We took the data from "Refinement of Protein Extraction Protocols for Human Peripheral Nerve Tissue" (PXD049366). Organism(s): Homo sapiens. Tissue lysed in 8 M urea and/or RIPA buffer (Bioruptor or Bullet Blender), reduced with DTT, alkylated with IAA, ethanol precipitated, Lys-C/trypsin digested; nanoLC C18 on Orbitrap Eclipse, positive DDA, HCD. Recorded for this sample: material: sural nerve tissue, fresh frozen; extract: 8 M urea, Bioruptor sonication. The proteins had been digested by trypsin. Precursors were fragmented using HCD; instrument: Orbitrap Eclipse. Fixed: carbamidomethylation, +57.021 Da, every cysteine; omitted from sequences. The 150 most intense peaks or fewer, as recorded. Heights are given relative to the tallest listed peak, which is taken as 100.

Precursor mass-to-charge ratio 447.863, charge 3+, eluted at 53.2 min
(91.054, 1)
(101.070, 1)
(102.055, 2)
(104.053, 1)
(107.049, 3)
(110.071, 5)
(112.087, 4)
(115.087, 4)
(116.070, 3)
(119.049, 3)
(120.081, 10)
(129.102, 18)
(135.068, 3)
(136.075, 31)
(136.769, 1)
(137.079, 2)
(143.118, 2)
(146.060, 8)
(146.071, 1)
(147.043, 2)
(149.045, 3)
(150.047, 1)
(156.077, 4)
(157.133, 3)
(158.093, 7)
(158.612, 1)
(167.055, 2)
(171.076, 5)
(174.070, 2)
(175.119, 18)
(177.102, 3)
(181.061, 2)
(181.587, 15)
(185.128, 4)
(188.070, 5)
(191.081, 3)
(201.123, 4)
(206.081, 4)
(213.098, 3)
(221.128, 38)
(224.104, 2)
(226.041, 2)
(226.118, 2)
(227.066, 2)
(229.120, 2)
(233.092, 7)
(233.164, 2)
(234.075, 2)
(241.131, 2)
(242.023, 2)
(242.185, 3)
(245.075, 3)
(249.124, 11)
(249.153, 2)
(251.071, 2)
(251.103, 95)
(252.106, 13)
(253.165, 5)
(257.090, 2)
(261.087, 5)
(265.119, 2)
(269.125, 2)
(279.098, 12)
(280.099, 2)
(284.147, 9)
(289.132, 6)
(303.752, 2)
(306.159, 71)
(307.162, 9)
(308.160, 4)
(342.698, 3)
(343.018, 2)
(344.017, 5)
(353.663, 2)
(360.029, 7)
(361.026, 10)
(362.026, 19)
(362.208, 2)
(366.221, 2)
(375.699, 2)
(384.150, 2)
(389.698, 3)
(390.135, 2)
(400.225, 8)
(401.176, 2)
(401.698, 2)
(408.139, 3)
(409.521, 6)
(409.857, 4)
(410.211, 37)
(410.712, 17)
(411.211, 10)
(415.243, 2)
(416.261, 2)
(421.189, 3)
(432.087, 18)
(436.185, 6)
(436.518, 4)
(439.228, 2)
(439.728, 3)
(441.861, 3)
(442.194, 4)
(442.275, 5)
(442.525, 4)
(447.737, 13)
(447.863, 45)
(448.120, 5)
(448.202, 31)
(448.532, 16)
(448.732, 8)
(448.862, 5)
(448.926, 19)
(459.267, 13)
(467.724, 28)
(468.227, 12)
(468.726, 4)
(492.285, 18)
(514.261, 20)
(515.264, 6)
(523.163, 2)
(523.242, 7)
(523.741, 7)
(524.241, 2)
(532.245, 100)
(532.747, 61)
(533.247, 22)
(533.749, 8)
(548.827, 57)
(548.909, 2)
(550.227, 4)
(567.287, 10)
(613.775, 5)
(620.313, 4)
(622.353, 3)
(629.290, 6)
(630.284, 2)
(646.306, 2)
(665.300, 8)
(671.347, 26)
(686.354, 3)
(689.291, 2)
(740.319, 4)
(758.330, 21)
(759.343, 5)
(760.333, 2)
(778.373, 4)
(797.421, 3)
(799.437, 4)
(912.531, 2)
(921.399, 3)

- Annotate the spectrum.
  y1 at 175.119, y2 at 306.159, y3 at 421.189, y4 at 550.227, y5^2 at 353.663, y6^2 at 410.211, y7^2 at 467.724, y8^2 at 532.245, y9^2 at 613.775, y9^3 at 409.521, b2 at 279.098, b3 at 408.139, b4 at 523.163, b7 at 921.399, y1-17 at 158.093, y2-17 at 289.132, y6-17^2 at 401.698, y8-18^2 at 523.242, b2-18 at 261.087, b3-18 at 390.135, a2 at 251.103, precursor-18^3 at 441.861, precursor^3 at 447.863, int DL-28 at 201.123, int ED-18 at 227.066, int DL at 229.120, int ED at 245.075, int RED at 401.176, int EDLR at 514.261, imm. E at 102.055, imm. M at 104.053, imm. R-17 at 112.087, imm. Y at 136.075, imm. Y iso1 at 137.079, a2 iso1 at 252.106, b2 iso1 at 280.099, y2 iso1 at 307.162, y9^3 iso1 at 409.857, y6^2 iso1 at 410.712, y6^2 iso2 at 411.211, precursor-18^3 iso1 at 442.194, precursor-18^3 iso2 at 442.525, precursor^3 iso1 at 448.202, precursor^3 iso2 at 448.532, precursor^3 iso3 at 448.862, y7^2 iso1 at 468.227, y7^2 iso2 at 468.726, int EDLR iso1 at 515.264, y8-18^2 iso1 at 523.741, y8-18^2 iso2 at 524.241, y8^2 iso1 at 532.747, y8^2 iso2 at 533.247, y8^2 iso3 at 533.749

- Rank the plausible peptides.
  #1 DYEDLREDMR (prob. 0.99)